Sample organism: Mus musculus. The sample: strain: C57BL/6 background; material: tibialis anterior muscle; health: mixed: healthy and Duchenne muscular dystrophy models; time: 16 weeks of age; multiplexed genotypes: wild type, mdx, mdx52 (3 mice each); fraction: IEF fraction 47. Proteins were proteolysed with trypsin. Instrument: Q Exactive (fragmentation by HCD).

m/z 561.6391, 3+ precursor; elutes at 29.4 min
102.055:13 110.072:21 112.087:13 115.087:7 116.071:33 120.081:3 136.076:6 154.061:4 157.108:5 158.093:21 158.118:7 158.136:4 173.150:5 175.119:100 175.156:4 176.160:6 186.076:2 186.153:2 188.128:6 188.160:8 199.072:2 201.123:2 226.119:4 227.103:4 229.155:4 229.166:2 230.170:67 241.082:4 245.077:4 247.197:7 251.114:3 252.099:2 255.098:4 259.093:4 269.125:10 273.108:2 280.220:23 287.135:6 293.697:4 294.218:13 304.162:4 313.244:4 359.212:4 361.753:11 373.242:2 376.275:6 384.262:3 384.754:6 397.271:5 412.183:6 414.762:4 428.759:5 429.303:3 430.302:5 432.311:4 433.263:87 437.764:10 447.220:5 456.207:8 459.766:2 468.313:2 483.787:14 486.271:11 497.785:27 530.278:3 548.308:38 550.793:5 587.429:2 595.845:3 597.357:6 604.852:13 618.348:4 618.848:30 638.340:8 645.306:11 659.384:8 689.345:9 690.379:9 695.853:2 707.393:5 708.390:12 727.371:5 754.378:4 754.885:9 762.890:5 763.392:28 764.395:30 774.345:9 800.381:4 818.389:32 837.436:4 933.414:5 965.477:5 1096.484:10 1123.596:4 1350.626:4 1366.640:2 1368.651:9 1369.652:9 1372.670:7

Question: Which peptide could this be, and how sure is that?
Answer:
  [TMT6plex]-K[TMT6plex]YDEELE[Methyl]ER | probable

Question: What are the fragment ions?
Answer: [(102.06, "imm. E"), (112.09, "imm. R-NH3"), (136.08, "imm. Y"), (157.11, "y1-H2O"), (158.09, "y1-NH3"), (175.12, "y1"), (230.17, "whole tag"), (287.14, "y2-NH3"), (294.22, "b1++"), (304.16, "y2"), (433.26, "b3++"), (447.22, "y3"), (497.79, "b4++"), (587.43, "b1"), (618.85, "b6++"), (689.35, "y5"), (690.38, "b7++"), (800.38, "y6-H2O"), (818.39, "y6"), (933.41, "y7"), (1096.48, "y8"), (1123.60, "b5")]

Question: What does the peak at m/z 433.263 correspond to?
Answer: m/z 433.263 represents b3++, namely the first 3 residues (KYD), charge 2+.